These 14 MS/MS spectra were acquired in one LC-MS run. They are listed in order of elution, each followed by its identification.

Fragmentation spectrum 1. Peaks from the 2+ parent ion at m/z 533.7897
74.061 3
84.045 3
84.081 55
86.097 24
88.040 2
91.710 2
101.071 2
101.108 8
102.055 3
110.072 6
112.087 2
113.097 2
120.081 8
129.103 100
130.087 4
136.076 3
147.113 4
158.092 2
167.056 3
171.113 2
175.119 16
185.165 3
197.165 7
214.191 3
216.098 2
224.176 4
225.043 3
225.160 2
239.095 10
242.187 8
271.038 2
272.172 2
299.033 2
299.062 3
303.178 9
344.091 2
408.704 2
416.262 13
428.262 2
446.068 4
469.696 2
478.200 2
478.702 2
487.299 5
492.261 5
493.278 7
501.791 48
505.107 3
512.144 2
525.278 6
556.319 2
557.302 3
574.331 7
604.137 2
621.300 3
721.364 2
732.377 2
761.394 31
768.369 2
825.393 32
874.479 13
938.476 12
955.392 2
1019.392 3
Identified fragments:
175.12	y(1) +R
492.26	y(4) +AVM(ox)
621.30	y(5) +E
768.37	y(6) +F
825.39	y(7) +G
938.48	y(8) +I
242.19	b(2) +KI
158.09	y(1)-NH3
557.30	y(5)-CH4SO
761.39	y(7)-CH4SO
874.48	y(8)-CH4SO
224.18	b(2)-H2O
225.16	b(2)-NH3
428.26	b(4)-H2O
101.11	a(1)
214.19	a(2)
501.79	precursor-CH4SO²⁺
525.28	precursor-NH3²⁺
84.05	E-H2O immonium
84.08	K-NH3 immonium
86.10	L/I immonium
102.06	E immonium
112.09	R-NH3 immonium
120.08	F immonium
Putative IDs:
1. KIGFEAVM(ox)R [99%]
Elemental formula: C47H79N13O13S
Precursor mass error: +0.7 ppm
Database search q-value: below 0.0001
Precursor neutral mass: 1065.565 Da
Apparently also in the isolation window: C(nem)DM(ox)SALQR, 2+, precursor 532.73. Ions: y(2) 303.18, b(2) 344.09, y(3) 416.26, y(4) 487.30, y(5) 574.33, y(6) 721.36

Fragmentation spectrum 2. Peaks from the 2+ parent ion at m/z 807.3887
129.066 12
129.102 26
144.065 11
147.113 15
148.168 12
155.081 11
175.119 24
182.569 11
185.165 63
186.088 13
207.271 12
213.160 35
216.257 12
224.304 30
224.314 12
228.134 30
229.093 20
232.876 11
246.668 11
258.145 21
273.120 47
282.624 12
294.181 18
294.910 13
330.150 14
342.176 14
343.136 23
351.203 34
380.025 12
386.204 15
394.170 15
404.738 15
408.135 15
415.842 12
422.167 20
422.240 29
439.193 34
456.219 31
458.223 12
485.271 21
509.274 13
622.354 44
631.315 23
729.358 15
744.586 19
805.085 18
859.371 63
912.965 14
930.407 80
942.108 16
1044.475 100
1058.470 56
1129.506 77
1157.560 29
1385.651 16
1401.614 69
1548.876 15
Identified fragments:
175.12	y(1) +R
631.32	y(5)
859.37	y(6) +C(nem)
930.41	y(7) +A
1058.47	y(8) +Q
1129.51	y(9) +A
1401.61	y(12) +SGQ
213.16	b(2) +LV
485.27	b(5) +SGQ
185.17	a(2)
273.12	internal SGQ
Putative IDs:
1. LVSGQAQAC(nem)AEQQR [99%]
Elemental formula: C65H108N22O24S
Precursor mass error: +0.1 ppm
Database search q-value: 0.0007
Protein match: BcDNA.LD23876 (Dmel\CG11970, Q9Y0Z1)
Precursor neutral mass: 1612.763 Da

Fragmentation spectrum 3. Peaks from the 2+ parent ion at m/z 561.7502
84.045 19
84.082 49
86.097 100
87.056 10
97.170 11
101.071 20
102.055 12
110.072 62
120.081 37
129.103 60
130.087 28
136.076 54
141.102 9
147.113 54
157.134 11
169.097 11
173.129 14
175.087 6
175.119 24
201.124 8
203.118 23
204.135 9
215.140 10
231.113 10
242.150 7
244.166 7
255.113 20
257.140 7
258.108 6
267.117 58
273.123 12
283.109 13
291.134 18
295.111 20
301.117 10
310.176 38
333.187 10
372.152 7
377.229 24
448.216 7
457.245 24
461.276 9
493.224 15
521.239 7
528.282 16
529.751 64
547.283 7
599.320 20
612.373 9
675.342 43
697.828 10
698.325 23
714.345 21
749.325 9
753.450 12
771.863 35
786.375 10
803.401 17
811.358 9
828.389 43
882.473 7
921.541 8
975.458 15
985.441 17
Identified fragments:
147.11	y(1) +K
310.18	y(2) +Y
457.25	y(3) +F
528.28	y(4) +A
599.32	y(5) +A
714.35	y(6) +D
828.39	y(7) +N
975.46	y(8) +F
295.11	b(2) +M(ox)F
129.10	y(1)-H2O
130.09	y(1)-NH3
811.36	y(7)-NH3
231.11	b(2)-CH4SO
749.33	b(7)-CH4SO
267.12	a(2)
529.75	precursor-CH4SO²⁺
258.11	internal DAA
301.12	internal NDA
372.15	internal NDAA
84.08	K-NH3 immonium
87.06	N immonium
120.08	F immonium
136.08	Y immonium
Putative IDs:
1. M(ox)FNDAAFYK [99%]
Elemental formula: C52H71N11O15S
Precursor mass error: +0.6 ppm
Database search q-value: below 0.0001
Protein match: E3 ubiquitin-protein ligase listerin (Ltn1, Q9VW09)
Precursor neutral mass: 1121.486 Da

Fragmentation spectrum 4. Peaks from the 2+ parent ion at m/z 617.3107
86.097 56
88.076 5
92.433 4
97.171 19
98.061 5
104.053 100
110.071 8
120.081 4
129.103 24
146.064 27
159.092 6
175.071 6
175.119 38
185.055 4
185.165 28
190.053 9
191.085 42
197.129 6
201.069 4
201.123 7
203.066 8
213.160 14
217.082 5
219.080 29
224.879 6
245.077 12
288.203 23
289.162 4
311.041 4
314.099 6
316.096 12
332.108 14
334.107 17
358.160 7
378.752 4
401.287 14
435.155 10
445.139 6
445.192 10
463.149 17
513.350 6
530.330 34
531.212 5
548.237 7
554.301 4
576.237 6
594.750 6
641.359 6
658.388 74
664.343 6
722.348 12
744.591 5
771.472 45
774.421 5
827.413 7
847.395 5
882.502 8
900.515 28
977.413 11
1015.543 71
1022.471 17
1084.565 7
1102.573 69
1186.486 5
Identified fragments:
175.12	y(1) +R
288.20	y(2) +I
401.29	y(3) +I
530.33	y(4) +E
658.39	y(5) +Q
771.47	y(6) +L
900.52	y(7) +E
1015.54	y(8) +D
1102.57	y(9) +S
219.08	b(2) +MS
334.11	b(3) +D
463.15	b(4) +E
576.24	b(5) +L
641.36	y(5)-NH3
882.50	y(7)-H2O
1084.57	y(9)-H2O
201.07	b(2)-H2O
316.10	b(3)-H2O
445.14	b(4)-H2O
191.09	a(2)
435.16	a(4)
548.24	a(5)
175.07	internal SD-CO
185.06	internal SD-H2O
203.07	internal SD
217.08	internal DE-CO
245.08	internal DE
314.10	internal SDE-H2O
332.11	internal SDE
358.16	internal DEL
445.19	internal SDEL
86.10	L/I immonium
104.05	M immonium
Putative IDs:
1. MSDELQEIIR [99%]
Elemental formula: C51H88N14O19S
Precursor mass error: -0.2 ppm
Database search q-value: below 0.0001
Protein match: Vinculin (Vinc, O46037)
Precursor neutral mass: 1232.607 Da

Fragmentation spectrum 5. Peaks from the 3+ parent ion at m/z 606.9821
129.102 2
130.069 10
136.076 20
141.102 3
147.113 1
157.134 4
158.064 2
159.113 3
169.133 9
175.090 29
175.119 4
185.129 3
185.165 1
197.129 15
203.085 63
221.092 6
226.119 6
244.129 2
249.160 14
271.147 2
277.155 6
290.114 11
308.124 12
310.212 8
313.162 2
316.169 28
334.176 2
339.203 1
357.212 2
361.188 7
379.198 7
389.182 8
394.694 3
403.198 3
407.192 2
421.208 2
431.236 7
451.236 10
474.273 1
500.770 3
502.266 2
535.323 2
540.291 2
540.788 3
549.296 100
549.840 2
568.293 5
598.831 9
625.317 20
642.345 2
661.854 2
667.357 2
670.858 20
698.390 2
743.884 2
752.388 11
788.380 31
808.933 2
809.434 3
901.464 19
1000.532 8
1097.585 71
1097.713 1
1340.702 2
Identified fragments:
175.12	y(1) +R
431.24	y(4) +GAQ
568.29	y(5) +H
625.32	y(6) +G
313.16	y(6)²⁺
788.38	y(7) +Y
394.69	y(7)²⁺
901.46	y(8) +I
451.24	y(8)²⁺
1000.53	y(9) +V
500.77	y(9)²⁺
1097.59	y(10) +P
549.30	y(10)²⁺
598.83	y(11)²⁺ +V
642.35	y(12)²⁺ +S
1340.70	y(13) +G
670.86	y(13)²⁺
752.39	y(14)²⁺ +Y
808.93	y(15)²⁺ +L
203.09	b(2) +MA
316.17	b(3) +L
540.79	y(10)-NH3²⁺
661.85	y(13)-H2O²⁺
175.09	a(2)
157.13	internal AL-CO
169.13	internal VP-CO
185.13	internal AL
197.13	internal VP
221.09	internal YG
226.12	internal GSV-H2O
244.13	internal GSV
249.16	internal LY-CO
277.16	internal LY
290.11	internal YGS-H2O
308.12	internal YGS
310.21	internal PVI
334.18	internal LYG
407.19	internal YGSV
421.21	internal LYGS
667.36	internal PVIYGH
136.08	Y immonium
809.43	y(15)²⁺ 13C
Putative IDs:
1. MALYGSVPVIYGHGAQR [99%]
Elemental formula: C82H127N23O22S
Precursor mass error: -0.1 ppm
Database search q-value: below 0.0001
Protein match: Glucosidase II subunit alpha (GCS2alpha, Q7KMM4)
Precursor neutral mass: 1817.924 Da

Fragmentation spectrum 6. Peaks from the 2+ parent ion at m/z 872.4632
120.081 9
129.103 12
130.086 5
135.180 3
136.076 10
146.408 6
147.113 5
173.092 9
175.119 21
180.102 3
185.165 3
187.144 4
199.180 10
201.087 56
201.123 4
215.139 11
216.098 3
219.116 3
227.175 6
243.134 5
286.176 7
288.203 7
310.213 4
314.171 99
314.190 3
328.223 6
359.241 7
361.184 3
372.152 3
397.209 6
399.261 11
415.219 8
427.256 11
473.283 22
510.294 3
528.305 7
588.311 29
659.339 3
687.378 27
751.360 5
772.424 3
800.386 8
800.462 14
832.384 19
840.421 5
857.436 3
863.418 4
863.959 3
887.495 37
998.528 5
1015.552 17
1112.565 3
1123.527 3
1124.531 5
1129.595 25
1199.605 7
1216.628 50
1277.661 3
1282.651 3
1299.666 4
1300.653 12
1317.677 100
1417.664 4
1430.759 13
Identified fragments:
175.12	y(1) +R
288.20	y(2) +I
359.24	y(3) +A
473.28	y(4) +N
588.31	y(5) +D
687.38	y(6) +V
800.46	y(7) +L
887.50	y(8) +S
1015.55	y(9) +Q
1129.60	y(10) +N
1216.63	y(11) +S
1317.68	y(12) +T
659.34	y(12)²⁺
1430.76	y(13) +I
772.42	y(14)²⁺ +L
201.09	b(2) +AE
314.17	b(3) +L
427.26	b(4) +I
528.31	b(5) +T
857.44	b(8) +SNQ
998.53	y(9)-NH3
1112.57	y(10)-NH3
1199.61	y(11)-NH3
1299.67	y(12)-H2O
1300.65	y(12)-NH3
510.29	b(5)-H2O
173.09	a(2)
286.18	a(3)
399.26	a(4)
863.96	precursor-NH3²⁺
187.14	internal IT-CO
199.18	internal LI-CO
201.12	internal SL
215.14	internal IT
216.10	internal QS
227.18	internal LI
243.13	internal EL
310.21	internal LIT-H2O
328.22	internal LIT
415.22	internal SLVD
Putative IDs:
1. AELITSNQSLVDNAIR [99%]
Elemental formula: C73H126N22O27
Precursor mass error: -2.5 ppm
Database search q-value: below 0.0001
Precursor neutral mass: 1742.912 Da

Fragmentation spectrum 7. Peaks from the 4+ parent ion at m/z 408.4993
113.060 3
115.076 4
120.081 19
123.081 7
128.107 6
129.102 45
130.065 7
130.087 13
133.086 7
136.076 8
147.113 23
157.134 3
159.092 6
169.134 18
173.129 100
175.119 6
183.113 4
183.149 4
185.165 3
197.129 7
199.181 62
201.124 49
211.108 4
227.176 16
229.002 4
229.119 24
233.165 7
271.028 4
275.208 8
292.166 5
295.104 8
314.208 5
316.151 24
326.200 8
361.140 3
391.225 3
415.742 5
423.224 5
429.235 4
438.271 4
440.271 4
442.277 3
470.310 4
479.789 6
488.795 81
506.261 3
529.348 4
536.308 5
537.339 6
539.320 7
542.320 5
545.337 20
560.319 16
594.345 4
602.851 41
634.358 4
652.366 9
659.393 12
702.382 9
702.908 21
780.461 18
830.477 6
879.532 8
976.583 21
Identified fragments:
147.11	y(1) +K
275.21	y(2) +K
438.27	y(3) +Y
537.34	y(4) +V
652.37	y(5) +D
780.46	y(6) +K
879.53	y(7) +V
440.27	y(7)²⁺
976.58	y(8) +P
488.80	y(8)²⁺
326.20	y(8)³⁺
545.34	y(9)²⁺ +L
602.85	y(10)²⁺ +D
659.39	y(11)²⁺ +L
702.91	y(12)²⁺ +S
227.18	b(2) +II
314.21	b(3) +S
542.32	b(5) +LD
129.10	y(1)-H2O
130.09	y(1)-NH3
634.36	y(5)-H2O
479.79	y(8)-H2O²⁺
199.18	a(2)
169.13	internal PV-CO
173.13	internal IS-CO
183.11	internal IS-H2O
197.13	internal PV
201.12	internal IS
229.12	internal LD
292.17	internal YK
316.15	internal SLD
429.24	internal ISLD
506.26	internal KDVY
539.32	internal PVKDV
702.38	internal PVKDVY
136.08	Y immonium
Putative IDs:
1. IISLDLPVKDVYKK [99%]
Elemental formula: C77H131N17O21
Precursor mass error: -1.5 ppm
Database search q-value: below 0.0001
Protein match: Protein purity of essence (poe, Q9VLT5)
Precursor neutral mass: 1629.968 Da

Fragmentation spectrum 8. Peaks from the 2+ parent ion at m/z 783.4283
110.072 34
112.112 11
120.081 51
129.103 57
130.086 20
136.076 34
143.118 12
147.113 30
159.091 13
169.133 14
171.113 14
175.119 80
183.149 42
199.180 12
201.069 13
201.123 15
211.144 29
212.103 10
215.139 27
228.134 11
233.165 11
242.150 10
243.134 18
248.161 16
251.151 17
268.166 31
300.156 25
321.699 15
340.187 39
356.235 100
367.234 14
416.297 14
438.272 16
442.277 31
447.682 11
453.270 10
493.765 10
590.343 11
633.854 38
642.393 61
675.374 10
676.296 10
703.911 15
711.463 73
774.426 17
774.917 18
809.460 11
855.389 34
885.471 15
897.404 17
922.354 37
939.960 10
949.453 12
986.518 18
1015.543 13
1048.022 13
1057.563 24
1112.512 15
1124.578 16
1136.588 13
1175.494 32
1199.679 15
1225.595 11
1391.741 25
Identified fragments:
175.12	y(1) +R
442.28	y(4) +PAV
711.46	y(6) +LR
356.24	y(6)²⁺
633.85	y(10)²⁺
171.11	b(2) +LG
300.16	b(3) +E
855.39	b(7)
1124.58	b(9) +LR
1391.74	b(12) +PAV
809.46	y(7)-NH3
1136.59	y(9)-NH3
143.12	a(2)
774.43	precursor-H2O²⁺
774.92	precursor-NH3²⁺
268.17	internal PAV
Putative IDs:
1. LGELC(nem)VDLRPAVR [90%]
Elemental formula: C68H116N20O20S
Precursor mass error: +1.6 ppm
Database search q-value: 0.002
Protein match: Protein MON2 homolog (mon2, Q9VLT1)
Precursor neutral mass: 1564.842 Da

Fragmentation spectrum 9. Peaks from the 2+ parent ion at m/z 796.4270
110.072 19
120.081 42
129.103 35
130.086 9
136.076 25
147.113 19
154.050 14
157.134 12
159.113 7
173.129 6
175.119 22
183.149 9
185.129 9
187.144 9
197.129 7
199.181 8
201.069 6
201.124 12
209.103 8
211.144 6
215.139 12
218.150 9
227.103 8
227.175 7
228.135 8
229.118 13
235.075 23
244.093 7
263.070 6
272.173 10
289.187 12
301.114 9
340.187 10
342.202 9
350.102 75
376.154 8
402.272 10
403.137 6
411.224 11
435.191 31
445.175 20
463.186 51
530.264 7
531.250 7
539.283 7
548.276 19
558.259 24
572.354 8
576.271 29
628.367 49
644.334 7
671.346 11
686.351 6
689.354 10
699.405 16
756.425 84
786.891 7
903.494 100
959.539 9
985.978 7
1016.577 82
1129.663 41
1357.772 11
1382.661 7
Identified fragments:
147.11	y(1) +K
218.15	y(2) +A
289.19	y(3) +A
402.27	y(4) +L
628.37	y(6) +PE
699.41	y(7) +A
756.43	y(8) +G
903.49	y(9) +F
1016.58	y(10) +L
1129.66	y(11) +L
1357.77	y(13) +DL
235.08	b(2) +SM(ox)
350.10	b(3) +D
463.19	b(4) +L
576.27	b(5) +L
689.35	b(6) +L
129.10	y(1)-H2O
130.09	y(1)-NH3
201.12	y(2)-NH3
445.18	b(4)-H2O
558.26	b(5)-H2O
671.35	b(6)-H2O
435.19	a(4)
548.28	a(5)
157.13	internal LA-CO
185.13	internal LA
199.18	internal LL-CO
227.10	internal PE
227.18	internal LL
229.12	internal DL
263.07	internal M(ox)D
340.19	internal PEL
342.20	internal DLL
376.15	internal M(ox)DL
411.22	internal APEL
120.08	F immonium
Putative IDs:
1. SM(ox)DLLLFGAPELAAK [99%]
Elemental formula: C72H118N16O22S
Precursor mass error: +4.2 ppm
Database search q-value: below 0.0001
Protein match: Probable cytochrome P450 6a20 (Cyp6a20, Q9V773)
Precursor neutral mass: 1590.839 Da

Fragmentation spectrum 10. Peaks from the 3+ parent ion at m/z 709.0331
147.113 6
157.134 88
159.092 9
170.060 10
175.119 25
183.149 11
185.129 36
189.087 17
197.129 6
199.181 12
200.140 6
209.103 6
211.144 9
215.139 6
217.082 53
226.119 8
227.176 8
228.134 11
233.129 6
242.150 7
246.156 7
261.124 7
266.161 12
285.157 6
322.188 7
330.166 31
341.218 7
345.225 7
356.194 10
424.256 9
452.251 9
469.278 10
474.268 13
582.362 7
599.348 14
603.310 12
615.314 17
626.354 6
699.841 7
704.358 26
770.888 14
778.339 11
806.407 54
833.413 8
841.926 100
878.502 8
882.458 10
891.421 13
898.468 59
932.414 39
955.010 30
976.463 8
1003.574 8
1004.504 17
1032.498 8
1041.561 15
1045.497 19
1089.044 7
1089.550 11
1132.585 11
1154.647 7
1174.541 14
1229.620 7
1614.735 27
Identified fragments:
175.12	y(1) +R
599.35	y(9)²⁺
770.89	y(11)²⁺ +C(nem)D
806.41	y(12)²⁺ +A
841.93	y(13)²⁺ +A
898.47	y(14)²⁺ +L
955.01	y(15)²⁺ +L
217.08	b(2) +SE
330.17	b(3) +L
833.41	y(13)-NH3²⁺
189.09	a(2)
341.22	internal LNL
Putative IDs:
1. SELLAAC(nem)DELHFLNLRR [90%]
Elemental formula: C93H149N27O28S
Precursor mass error: -0.5 ppm
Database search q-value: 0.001
Precursor neutral mass: 2124.077 Da
Apparently also in the isolation window: AIAGINLLIAHKPDEVEIC(nem)TEEVAR, 4+, precursor 708.13. Ions: b(2) 185.13, y(2) 246.16, y(3) 345.23, y(4) 474.27, y(5) 603.31, y(6) 704.36, y(7) 932.41, y(8) 1045.50, y(9) 1174.54, y(13) 1614.74

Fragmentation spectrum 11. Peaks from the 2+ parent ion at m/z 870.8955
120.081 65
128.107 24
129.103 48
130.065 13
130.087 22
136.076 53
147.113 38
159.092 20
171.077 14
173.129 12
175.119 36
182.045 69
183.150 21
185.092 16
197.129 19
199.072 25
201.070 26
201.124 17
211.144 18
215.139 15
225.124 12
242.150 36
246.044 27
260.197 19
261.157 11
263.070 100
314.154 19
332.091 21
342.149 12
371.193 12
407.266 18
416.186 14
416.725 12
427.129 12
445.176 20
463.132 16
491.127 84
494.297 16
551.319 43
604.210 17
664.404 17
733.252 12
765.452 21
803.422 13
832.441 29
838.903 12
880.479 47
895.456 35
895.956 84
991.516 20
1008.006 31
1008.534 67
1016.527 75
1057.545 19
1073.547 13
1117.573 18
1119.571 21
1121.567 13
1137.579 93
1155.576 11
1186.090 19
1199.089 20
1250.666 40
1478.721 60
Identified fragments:
147.11	y(1) +K
260.20	y(2) +L
407.27	y(3) +F
494.30	y(4) +S
551.32	y(5) +G
664.40	y(6) +L
765.45	y(7) +T
880.48	y(8) +D
1008.53	y(9) +Q
1137.58	y(10) +E
1250.67	y(11) +L
1478.72	y(12) +C(nem)
263.07	b(2) +DM(ox)
491.13	b(3) +C(nem)
604.21	b(4) +L
733.25	b(5) +E
129.10	y(1)-H2O
130.09	y(1)-NH3
991.52	y(9)-NH3
1119.57	y(10)-H2O
199.07	b(2)-CH4SO
427.13	b(3)-CH4SO
463.13	a(3)
197.13	internal TL-H2O
215.14	internal TL
314.15	internal C(nem)L-CO
342.15	internal C(nem)L
371.19	internal LEQ
120.08	F immonium
Putative IDs:
1. DM(ox)C(nem)LEQDTLGSFLK [99%]
Elemental formula: C74H117N17O27S2
Precursor mass error: +1.0 ppm
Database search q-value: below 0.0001
Protein match: U5 small nuclear ribonucleoprotein 200 kDa helicase (Brr2, Q9VUV9)
Precursor neutral mass: 1739.776 Da

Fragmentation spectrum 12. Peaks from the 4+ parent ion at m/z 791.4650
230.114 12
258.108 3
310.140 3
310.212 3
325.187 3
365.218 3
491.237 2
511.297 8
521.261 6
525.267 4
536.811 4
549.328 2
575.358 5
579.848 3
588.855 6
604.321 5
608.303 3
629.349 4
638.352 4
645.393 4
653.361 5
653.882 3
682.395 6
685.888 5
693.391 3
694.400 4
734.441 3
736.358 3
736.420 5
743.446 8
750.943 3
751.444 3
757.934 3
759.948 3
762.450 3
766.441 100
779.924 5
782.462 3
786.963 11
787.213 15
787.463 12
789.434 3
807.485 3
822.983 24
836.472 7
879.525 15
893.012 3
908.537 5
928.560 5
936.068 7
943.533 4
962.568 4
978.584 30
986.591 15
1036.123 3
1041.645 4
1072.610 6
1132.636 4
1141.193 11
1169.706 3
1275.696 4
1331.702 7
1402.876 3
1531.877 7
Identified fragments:
365.22	y(3) +FAK
575.36	y(5) +PL
743.45	y(7) +PA
928.56	y(9) +GK
1041.65	y(10) +I
1169.71	y(11) +Q
653.88	y(12)²⁺ +H
682.40	y(13)²⁺ +G
1531.88	y(15) +PA
766.44	y(15)²⁺
511.30	y(15)³⁺
822.98	y(16)²⁺ +L
879.53	y(17)²⁺ +L
936.07	y(18)²⁺ +L
986.59	y(19)²⁺ +T
1036.12	y(20)²⁺ +V
1141.19	y(22)²⁺ +PL
908.54	y(26)³⁺
978.58	y(28)³⁺ +PL
230.11	b(2) +QT
759.95	b(14)²⁺
757.93	y(15)-NH3²⁺
310.14	b(3)-NH3
608.30	b(6)-NH3
736.36	b(7)-H2O
1275.70	b(12)-NH3
638.35	b(12)-NH3²⁺
694.40	b(13)-H2O²⁺
750.94	b(14)-H2O²⁺
786.96	precursor-H2O⁴⁺
787.21	precursor-NH3⁴⁺
310.21	internal PLV
325.19	internal PLN
491.24	internal PAGHQ
525.27	internal PLNAE
604.32	internal PAGHQI
653.36	internal PLNAEK
751.44	b(14)-H2O²⁺ 13C
787.46	precursor-NH3⁴⁺ 13C
Putative IDs:
1. QTPLNAEKPLVTLLLPAGHQIGKPAPLFAK [99%]
Elemental formula: C148H244N38O38
Precursor mass error: -0.6 ppm
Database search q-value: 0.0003
Protein match: Methionine--tRNA ligase, cytoplasmic (MetRS, A1ZBE9)
Precursor neutral mass: 3161.831 Da

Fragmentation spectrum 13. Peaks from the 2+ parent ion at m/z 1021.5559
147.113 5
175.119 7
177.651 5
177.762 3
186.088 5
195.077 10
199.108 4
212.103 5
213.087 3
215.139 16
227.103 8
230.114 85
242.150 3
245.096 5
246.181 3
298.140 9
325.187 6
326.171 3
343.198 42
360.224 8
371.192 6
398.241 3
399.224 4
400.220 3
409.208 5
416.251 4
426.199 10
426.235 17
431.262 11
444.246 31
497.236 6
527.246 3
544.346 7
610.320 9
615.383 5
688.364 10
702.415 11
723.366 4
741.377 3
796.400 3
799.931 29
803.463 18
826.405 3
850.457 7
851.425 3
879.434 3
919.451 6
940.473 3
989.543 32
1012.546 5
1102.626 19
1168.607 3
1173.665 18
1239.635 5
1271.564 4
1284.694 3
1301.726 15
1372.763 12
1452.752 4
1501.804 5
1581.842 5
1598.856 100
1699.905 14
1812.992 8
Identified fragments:
147.11	y(1) +K
246.18	y(2) +V
360.22	y(3) +N
431.26	y(4) +A
544.35	y(5) +L
615.38	y(6) +A
702.42	y(7) +S
803.46	y(8) +T
989.54	y(9) +W
1102.63	y(10) +L
1173.67	y(11) +A
1301.73	y(12) +Q
1372.76	y(13) +A
1501.80	y(14) +E
1598.86	y(15) +P
799.93	y(15)²⁺
1699.91	y(16) +T
850.46	y(16)²⁺
1812.99	y(17) +L
230.11	b(2) +TQ
343.20	b(3) +L
444.25	b(4) +T
741.38	b(7) +PEA
940.47	b(9) +QA
1239.64	b(11) +LW
1284.69	y(12)-NH3
1581.84	y(15)-NH3
212.10	b(2)-H2O
213.09	b(2)-NH3
325.19	b(3)-H2O
326.17	b(3)-NH3
426.24	b(4)-H2O
723.37	b(7)-H2O
851.43	b(8)-H2O
416.25	a(4)
1012.55	precursor-H2O²⁺
186.09	internal AN
199.11	internal TP
215.14	internal LT
227.10	internal PE
242.15	internal QL
298.14	internal PEA
398.24	internal LANV
426.20	internal PEAQ
497.24	internal PEAQA
610.32	internal PEAQAL
Putative IDs:
1. TQLTPEAQALWTSALANVK [90%]
Elemental formula: C91H148N24O29
Precursor mass error: +6.3 ppm
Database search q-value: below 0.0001
Precursor neutral mass: 2041.097 Da

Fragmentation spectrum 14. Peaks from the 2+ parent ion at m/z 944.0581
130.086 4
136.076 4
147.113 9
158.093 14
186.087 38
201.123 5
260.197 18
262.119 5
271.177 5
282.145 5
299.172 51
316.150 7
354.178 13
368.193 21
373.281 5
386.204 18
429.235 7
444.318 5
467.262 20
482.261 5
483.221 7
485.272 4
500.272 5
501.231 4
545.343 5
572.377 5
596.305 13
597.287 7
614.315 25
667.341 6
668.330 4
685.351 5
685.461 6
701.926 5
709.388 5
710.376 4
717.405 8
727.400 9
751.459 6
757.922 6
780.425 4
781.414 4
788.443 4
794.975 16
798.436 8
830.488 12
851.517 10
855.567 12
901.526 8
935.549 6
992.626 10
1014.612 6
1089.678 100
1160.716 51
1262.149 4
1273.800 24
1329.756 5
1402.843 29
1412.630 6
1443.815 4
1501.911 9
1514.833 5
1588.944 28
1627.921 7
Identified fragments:
147.11	y(1) +K
260.20	y(2) +L
373.28	y(3) +I
444.32	y(4) +A
572.38	y(5) +Q
685.46	y(6) +L
855.57	y(8) +GL
992.63	y(9) +H
1089.68	y(10) +P
545.34	y(10)²⁺
1160.72	y(11) +A
1273.80	y(12) +I
1402.84	y(13) +E
701.93	y(13)²⁺
1501.91	y(14) +V
751.46	y(14)²⁺
1588.94	y(15) +S
794.98	y(15)²⁺
851.52	y(16)²⁺ +I
186.09	b(2) +NA
299.17	b(3) +I
386.20	b(4) +S
485.27	b(5) +V
614.32	b(6) +E
727.40	b(7) +I
798.44	b(8) +A
1514.83	b(15)
757.92	b(15)²⁺
1627.92	b(16) +I
130.09	y(1)-NH3
282.15	b(3)-NH3
368.19	b(4)-H2O
467.26	b(5)-H2O
596.31	b(6)-H2O
597.29	b(6)-NH3
709.39	b(7)-H2O
710.38	b(7)-NH3
780.43	b(8)-H2O
781.41	b(8)-NH3
158.09	a(2)
271.18	a(3)
935.55	precursor-NH3²⁺
201.12	internal IS
316.15	internal SVE
429.24	internal ISVE
Putative IDs:
1. NAISVEIAPHGLLQAILK [99%]
Elemental formula: C86H147N23O24
Precursor mass error: +1.4 ppm
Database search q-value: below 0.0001
Precursor neutral mass: 1886.102 Da

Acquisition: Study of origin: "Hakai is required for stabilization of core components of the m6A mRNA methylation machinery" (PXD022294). The sample was taken from Drosophila melanogaster. Sample details: strain: S2R+; material: cells; genotype: control knockdown (lacZ dsRNA). Protease used: trypsin. Instrument: Q Exactive Plus, HCD.